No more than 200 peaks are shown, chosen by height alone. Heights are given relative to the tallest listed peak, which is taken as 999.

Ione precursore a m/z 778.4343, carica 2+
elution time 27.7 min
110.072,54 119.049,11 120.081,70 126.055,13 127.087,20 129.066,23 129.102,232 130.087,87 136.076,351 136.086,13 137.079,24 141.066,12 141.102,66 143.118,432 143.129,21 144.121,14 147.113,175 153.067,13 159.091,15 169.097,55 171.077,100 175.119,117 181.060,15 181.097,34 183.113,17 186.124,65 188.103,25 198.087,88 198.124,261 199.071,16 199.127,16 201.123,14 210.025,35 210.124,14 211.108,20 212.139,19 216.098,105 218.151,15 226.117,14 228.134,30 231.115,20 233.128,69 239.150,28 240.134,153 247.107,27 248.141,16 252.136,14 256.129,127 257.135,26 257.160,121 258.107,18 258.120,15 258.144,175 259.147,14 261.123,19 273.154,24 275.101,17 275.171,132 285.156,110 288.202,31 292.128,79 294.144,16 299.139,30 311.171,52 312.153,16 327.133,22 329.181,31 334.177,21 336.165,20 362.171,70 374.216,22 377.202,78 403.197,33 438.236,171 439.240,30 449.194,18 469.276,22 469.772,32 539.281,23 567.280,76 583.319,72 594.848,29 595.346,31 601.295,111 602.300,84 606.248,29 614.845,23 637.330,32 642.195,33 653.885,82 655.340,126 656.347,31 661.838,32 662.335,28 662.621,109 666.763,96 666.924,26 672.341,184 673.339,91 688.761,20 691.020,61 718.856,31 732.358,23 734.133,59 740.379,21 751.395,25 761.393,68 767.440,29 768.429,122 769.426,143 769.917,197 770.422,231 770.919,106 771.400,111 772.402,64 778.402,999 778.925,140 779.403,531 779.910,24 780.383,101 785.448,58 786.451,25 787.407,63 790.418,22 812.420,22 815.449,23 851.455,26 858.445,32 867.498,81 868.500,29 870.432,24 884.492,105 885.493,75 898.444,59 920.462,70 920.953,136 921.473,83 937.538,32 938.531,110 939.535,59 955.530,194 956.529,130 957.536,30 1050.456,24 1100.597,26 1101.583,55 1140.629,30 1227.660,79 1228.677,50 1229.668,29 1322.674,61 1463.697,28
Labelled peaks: 147.113 (y1); 275.171 (y2); 438.236 (y3); 601.295 (y4); 672.341 (y5); 771.400 (y6); 884.492 (y7); 955.530 (y8); 1140.629 (y9); 1227.660 (y10); 216.098 (b2); 329.181 (b3); 785.448 (b7); 129.102 (y1-H2O); 130.087 (y1-NH3); 257.160 (y2-H2O); 258.144 (y2-NH3); 198.087 (b2-H2O); 199.071 (b2-NH3); 311.171 (b3-H2O); 312.153 (b3-NH3); 583.319 (b5-H2O); 655.340 (b6-NH3); 767.440 (b7-H2O); 768.429 (b7-NH3); 867.498 (b8-NH3); 937.538 (b9-H2O); 938.531 (b9-NH3); 469.276 (b9-H2O++); 469.772 (b9-NH3++); 1100.597 (b10-H2O); 1101.583 (b10-NH3); 188.103 (a2); 769.426 (parent-H2O++); 769.917 (parent-NH3++); 183.113 (int(SI-H2O)); 201.123 (int(SI)); 273.154 (int(SK(+57.02))); 292.128 (int(YQ)); 299.139 (int(YY-CO)); 327.133 (int(YY)); 334.177 (int(VAY)); 136.076 (Y immonium); 137.079 (Y immonium iso1); 259.147 (y2-NH3 iso1); 439.240 (y3 iso1); 602.300 (y4 iso1); 656.347 (b6-NH3 iso1); 673.339 (y5 iso1); 770.422 (parent-NH3++ iso1); 770.919 (parent-NH3++ iso2); 772.402 (y6 iso1); 786.451 (b7 iso1); 868.500 (b8-NH3 iso1); 885.493 (y7 iso1); 939.535 (b9-NH3 iso1); 956.529 (y8 iso1); 957.536 (y8 iso2)
ID: QSISK(+57.02)ALVAYYQK (confidence 90%)
Modifications: carbamidomethylation on K5 | Molecular formula: C71H114N18O21 | Calculated mass: 1554.8406 Da | Precursor mass error: +8.6 ppm | Matched intensity: 45% | Bond coverage: 11 of 12 | Source protein: Small ribosomal subunit protein uS9 (RPS16, P62249) | Residues: 86-98 | Organism: Homo sapiens | Precursor neutral mass: 1554.854 Da

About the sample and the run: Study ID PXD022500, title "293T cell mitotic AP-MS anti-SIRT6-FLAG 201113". Organism(s): Homo sapiens. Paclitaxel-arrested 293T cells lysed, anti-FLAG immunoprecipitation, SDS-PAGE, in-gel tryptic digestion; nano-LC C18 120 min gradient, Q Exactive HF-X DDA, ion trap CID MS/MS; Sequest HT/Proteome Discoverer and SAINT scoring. Conditions of this sample: strain: HEK293T; material: cells; treatment: paclitaxel (mitotic arrest); time: mitosis; medium: DMEM with 10% fetal bovine serum; extract: anti-FLAG immunoprecipitation, in-gel digest. The protein sample was treated with trypsin for digestion. Note that fragmentation was by HCD.